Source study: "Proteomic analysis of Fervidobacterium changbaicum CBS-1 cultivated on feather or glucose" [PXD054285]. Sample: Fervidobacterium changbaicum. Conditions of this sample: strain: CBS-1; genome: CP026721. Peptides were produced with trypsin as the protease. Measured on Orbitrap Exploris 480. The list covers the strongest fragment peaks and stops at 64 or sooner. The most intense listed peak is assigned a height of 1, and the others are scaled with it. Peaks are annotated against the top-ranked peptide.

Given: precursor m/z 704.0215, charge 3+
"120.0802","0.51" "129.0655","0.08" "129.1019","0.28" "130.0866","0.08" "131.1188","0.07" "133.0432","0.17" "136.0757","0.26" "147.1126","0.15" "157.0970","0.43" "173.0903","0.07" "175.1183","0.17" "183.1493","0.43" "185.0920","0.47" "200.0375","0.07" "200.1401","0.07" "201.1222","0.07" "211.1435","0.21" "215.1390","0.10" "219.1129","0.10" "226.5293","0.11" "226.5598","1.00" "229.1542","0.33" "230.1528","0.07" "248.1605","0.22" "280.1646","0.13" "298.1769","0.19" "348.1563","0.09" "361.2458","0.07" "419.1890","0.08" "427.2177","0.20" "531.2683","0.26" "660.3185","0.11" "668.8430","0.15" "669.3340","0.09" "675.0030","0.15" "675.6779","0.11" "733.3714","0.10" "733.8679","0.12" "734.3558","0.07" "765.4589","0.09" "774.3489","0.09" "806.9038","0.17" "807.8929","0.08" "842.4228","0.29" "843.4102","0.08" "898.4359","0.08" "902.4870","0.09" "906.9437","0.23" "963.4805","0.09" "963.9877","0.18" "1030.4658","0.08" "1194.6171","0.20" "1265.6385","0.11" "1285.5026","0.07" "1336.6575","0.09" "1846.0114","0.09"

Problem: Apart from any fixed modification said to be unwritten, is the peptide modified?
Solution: Nope.

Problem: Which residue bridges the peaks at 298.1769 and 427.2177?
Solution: They sit 129.0408 apart, and that matches glutamate (E) (residue mass 129.0426).

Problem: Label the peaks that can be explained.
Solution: 147.11 y1, 248.16 y2, 361.25 y3, 765.46 y6, 1194.62 y9, 1265.64 y10, 668.84 y11++, 733.37 y12++, 806.90 y13++, 842.42 y14++, 906.94 y15++, 963.48 y16++, 185.09 b2, 298.18 b3, 427.22 b4, 129.10 y1-H2O, 130.09 y1-NH3, 230.15 y2-H2O, 280.16 b3-H2O, 898.44 b9-H2O, 157.10 a2, 183.15 int. PL-CO, 211.14 int. PL, 215.14 int. IT, 219.11 int. AF, 348.16 int. EAF, 419.19 int. AFEA, 120.08 imm. F, 136.08 imm. Y, 733.87 y12++ M+1, 963.99 y16++ M+1

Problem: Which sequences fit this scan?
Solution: SPLEAFEAAYEHEKFITK (99%)

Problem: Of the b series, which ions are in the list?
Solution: b2, b3 and b4.

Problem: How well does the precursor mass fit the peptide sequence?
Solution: m/z calculated: 704.0212. Resulting error: +0.4 ppm.